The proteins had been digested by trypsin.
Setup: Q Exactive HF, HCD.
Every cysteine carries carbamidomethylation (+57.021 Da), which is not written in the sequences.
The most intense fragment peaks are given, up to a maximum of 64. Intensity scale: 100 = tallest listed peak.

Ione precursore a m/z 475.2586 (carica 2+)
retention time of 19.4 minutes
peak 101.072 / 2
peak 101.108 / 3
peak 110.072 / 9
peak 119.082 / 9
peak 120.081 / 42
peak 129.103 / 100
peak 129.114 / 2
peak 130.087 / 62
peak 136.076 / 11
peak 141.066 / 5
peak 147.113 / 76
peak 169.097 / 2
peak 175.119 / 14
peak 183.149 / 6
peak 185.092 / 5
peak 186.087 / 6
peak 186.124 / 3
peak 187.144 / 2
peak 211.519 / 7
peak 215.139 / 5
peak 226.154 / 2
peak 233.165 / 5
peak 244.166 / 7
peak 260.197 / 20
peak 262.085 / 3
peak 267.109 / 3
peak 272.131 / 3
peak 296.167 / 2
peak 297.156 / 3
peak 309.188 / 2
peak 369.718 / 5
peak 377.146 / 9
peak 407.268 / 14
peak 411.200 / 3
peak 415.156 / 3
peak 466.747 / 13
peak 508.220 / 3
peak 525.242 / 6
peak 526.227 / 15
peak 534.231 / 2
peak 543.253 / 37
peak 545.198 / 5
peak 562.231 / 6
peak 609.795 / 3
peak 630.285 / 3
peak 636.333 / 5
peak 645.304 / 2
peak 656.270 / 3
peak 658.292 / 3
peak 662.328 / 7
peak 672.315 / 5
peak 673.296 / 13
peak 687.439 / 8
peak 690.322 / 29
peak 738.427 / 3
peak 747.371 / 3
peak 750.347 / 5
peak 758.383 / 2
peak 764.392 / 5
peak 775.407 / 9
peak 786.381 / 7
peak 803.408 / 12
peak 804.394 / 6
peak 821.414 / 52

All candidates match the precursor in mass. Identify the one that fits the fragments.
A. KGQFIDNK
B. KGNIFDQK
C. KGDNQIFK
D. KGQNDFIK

D
A count of matched b and y ions gives 6 for A, 5 for B, 8 for C and 11 for D.

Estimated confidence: 99%
What each peak is: 147.113 = y1 | 260.197 = y2 | 407.268 = y3 | 636.333 = y5 | 764.392 = y6 | 821.414 = y7 | 186.124 = b2 | 543.253 = b5 | 272.131 = b5++ | 690.322 = b6 | 803.408 = b7 | 129.103 = y1-H2O | 130.087 = y1-NH3 | 747.371 = y6-NH3 | 804.394 = y7-NH3 | 169.097 = b2-NH3 | 296.167 = b3-H2O | 297.156 = b3-NH3 | 411.200 = b4-NH3 | 525.242 = b5-H2O | 526.227 = b5-NH3 | 672.315 = b6-H2O | 673.296 = b6-NH3 | 786.381 = b7-NH3 | 101.108 = a1 | 662.328 = a6 | 775.407 = a7 | 466.747 = precursor-NH3++ | 186.087 = GQ internal | 377.146 = NDF internal | 415.156 = GQND internal | 101.072 = immonium Q | 120.081 = immonium F